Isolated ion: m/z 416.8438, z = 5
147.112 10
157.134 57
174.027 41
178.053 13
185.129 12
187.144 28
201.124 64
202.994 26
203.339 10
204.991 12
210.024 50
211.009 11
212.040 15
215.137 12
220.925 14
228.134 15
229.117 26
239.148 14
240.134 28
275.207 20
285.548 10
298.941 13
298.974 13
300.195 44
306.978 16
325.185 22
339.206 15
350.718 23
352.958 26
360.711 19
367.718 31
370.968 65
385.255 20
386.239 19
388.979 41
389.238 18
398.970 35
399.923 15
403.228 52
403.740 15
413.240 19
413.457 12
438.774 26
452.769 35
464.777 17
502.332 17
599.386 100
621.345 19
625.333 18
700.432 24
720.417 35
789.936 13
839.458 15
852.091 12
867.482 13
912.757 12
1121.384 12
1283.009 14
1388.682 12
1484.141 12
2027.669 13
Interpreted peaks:
  147.112 y1 +K
  275.207 y2 +K
  502.332 y4 +VQ
  599.386 y5 +P
  300.195 y5++
  700.432 y6 +T
  350.718 y6++
  464.777 y8++ +DL
  185.129 b2 +AL
  339.206 b6++
  367.718 b7++ +G
  403.228 b8++ +A
  452.769 b9++ +V
  789.936 b15++
  839.458 b16++ +V
  385.255 y3-H2O
  386.239 y3-NH3
  625.333 b12-H2O++
  157.134 a2
  413.240 p-H2O^5
  228.134 internal GAV
  325.185 internal PVQ
Top candidate: ALKNLHGAVFTDLTPVQKK, 99%
Chemical formula: C95H158N26O26; Monoisotopic mass: 2079.1841 Da; Error: -0.7 ppm; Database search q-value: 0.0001; Residues whose order the peaks leave open: A1-L2, K3-H6, F10-T11, D12-L13

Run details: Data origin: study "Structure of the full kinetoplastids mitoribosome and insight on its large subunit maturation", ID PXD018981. Species in the dataset: Leishmania tarentolae and Trypanosoma cruzi cruzi. Digestion enzyme: trypsin. MS/MS acquired on Q Exactive.